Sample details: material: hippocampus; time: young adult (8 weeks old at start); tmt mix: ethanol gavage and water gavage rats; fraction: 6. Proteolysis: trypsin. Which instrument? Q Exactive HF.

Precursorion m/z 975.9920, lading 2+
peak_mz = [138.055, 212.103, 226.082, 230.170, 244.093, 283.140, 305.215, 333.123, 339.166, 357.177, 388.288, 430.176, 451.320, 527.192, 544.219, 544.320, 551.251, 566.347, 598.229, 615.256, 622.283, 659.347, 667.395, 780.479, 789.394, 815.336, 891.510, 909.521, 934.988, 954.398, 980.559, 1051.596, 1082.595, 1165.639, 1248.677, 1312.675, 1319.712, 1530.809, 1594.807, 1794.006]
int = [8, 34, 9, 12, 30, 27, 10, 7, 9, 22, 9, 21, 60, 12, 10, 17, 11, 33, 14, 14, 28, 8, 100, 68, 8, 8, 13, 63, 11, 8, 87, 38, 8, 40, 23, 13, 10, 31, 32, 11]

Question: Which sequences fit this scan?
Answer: QDLPNAM[Oxidation]NAAEITDK[TMTpro] (prob. 99%)

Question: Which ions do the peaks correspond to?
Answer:
212.103: internal PN
226.082: b2-H2O+
244.093: b2+
283.140: internal PNA
305.215: whole tag
333.123: internal NAM[Oxidation]
339.166: b3-H2O+
357.177: b3+
430.176: internal PNAM[Oxidation]
451.320: y1+
544.219: internal PNAM[Oxidation]N
551.251: b5-NH3+
566.347: y2+
615.256: internal PNAM[Oxidation]NA
622.283: b6-NH3+
667.395: y3+
780.479: y4+
789.394: y12-NH3++
891.510: y5-H2O+
909.521: y5+
954.398: b9-NH3+
980.559: y6+
1051.596: y7+
1165.639: y8+
1248.677: y9-CH4SO+
1312.675: y9+
1319.712: y10-CH4SO+
1530.809: y12-CH4SO+
1594.807: y12+

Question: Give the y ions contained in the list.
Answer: y1, y2, y3, y4, y5, y6, y7, y8, y9 and y12.

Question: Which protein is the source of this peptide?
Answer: ADP-ribosylation factor 1 (Arf1, P84079), residues 128 to 142 (shared; other genes: 2).